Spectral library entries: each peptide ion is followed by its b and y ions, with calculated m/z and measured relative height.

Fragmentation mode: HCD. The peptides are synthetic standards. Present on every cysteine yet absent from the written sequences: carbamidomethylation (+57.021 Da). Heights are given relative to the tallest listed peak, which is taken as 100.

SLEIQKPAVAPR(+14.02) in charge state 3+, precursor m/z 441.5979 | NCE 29
189.135	7	y1
201.123	23	b2
286.187	5	y2
312.695	9	y6 2+
330.166	7	b3
357.224	8	y3
376.742	12	y7 2+
440.772	4	y8 2+
456.293	7	y4
497.314	9	y9 2+
527.330	7	y5
561.835	33	y10 2+
571.309	1	b5
618.377	1	y11 2+
624.383	100	y6
752.478	13	y7
880.536	6	y8

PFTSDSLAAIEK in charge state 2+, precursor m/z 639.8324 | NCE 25
147.113	6	y1
245.128	50	b2
276.155	10	y2
346.176	18	b3
389.239	6	y3
433.208	3	b4
460.277	6	y4
531.314	8	y5
548.235	10	b5
591.306	5	y11 2+
635.267	1	b6
644.398	5	y6
731.430	14	y7
748.351	2	b7
819.388	3	b8
846.457	12	y8
890.425	6	b9
933.489	32	y9
1003.509	4	b10
1034.536	100	y10
1132.552	3	b11
1181.605	26	y11

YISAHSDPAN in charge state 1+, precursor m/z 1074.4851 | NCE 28
301.151	7	y3
572.283	31	b5
640.269	21	y6
659.315	21	b6
711.306	6	y7
774.342	100	b7
798.338	15	y8
871.394	5	b8
942.432	17	b9

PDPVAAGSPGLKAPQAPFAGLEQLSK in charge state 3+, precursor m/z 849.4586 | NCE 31
147.113	25	y1
213.087	77	b2
234.145	25	y2
310.140	33	b3
347.229	14	y3
409.208	30	b4
475.287	20	y4
480.245	29	b5
545.301	19	y10 2+
545.798	9	b12 2+
551.282	14	b6
604.330	12	y5
693.375	10	y13 2+
693.872	12	b15 2+
695.336	13	b8
729.391	7	b16 2+
774.436	23	y7
792.941	9	y15 2+
845.473	28	y8
926.520	36	y18 2+
992.541	16	y9
998.547	20	y20 2+
1034.065	22	y21 2+
1069.584	42	y22 2+
1089.594	100	y10
1090.589	59	b12
1160.631	29	y11
1161.626	22	b13
1385.742	84	y13
1386.738	57	b15
1456.779	22	y14
1457.775	28	b16
1584.874	9	y15

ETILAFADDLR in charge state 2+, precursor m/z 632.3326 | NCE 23
175.119	4	y1
231.098	20	b2
288.203	15	y2
344.182	49	b3
368.685	1	y6 2+
403.230	6	y3
457.266	28	b4
460.745	10	y8 2+
517.287	18	y9 2+
518.257	20	y4
528.303	22	b5
567.811	2	y10 2+
589.294	54	y5
675.371	5	b6
736.362	100	y6
746.408	2	b7
807.400	89	y7
920.484	41	y8
1033.568	10	y9

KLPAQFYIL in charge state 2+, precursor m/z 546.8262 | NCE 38
132.102	100	y1
242.186	14	b2
245.186	45	y2
269.671	18	b5 2+
339.239	4	b3
343.205	6	b6 2+
410.276	12	b4
538.335	71	b5
685.403	82	b6
848.466	33	b7
961.551	4	b8

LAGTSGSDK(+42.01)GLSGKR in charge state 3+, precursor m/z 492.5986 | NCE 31
175.119	9	y1
185.128	31	b2
242.150	5	b3
303.214	2	y2
343.198	2	b4
360.235	8	y3
394.243	10	y7 2+
447.267	19	y4
451.756	3	y8 2+
495.272	10	y9 2+
523.783	27	y10 2+
560.352	6	y5
567.299	55	y11 2+
617.373	33	y6
617.823	16	y12 2+
646.334	100	y13 2+
681.852	56	y14 2+
787.478	18	y7
902.505	9	y8
989.537	9	y9
1046.559	14	y10
1133.591	8	y11

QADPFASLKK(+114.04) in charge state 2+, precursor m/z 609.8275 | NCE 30
200.103	25	b2
261.156	29	y1
315.130	27	b3
389.251	33	y2
452.766	52	y7 2+
502.335	16	y3
510.280	6	y8 2+
589.367	48	y4
630.288	3	b6
660.404	53	y5
717.320	1	b7
807.472	23	y6
830.404	1	b8
904.525	100	y7
958.499	2	b9
1019.552	27	y8
1090.589	4	y9

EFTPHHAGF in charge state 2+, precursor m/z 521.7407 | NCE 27
166.086	59	y1
223.108	20	y2
277.118	29	b2
333.161	49	y6 2+
383.685	25	y7 2+
431.204	23	y4
568.263	32	y5
665.315	100	y6
766.363	34	y7
913.432	5	y8

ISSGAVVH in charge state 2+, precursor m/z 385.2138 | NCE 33
156.077	100	y1
201.123	12	b2
255.145	52	y2
354.214	9	y3
425.251	5	y4
482.272	9	y5
569.304	13	y6
656.336	25	y7

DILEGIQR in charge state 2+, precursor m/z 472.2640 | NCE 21
175.119	4	y1
229.118	64	b2
303.178	6	y2
342.202	19	b3
358.208	41	y6 2+
414.751	1	y7 2+
416.262	3	y3
471.245	8	b4
473.283	49	y4
528.266	2	b5
602.326	62	y5
641.350	1	b6
715.410	100	y6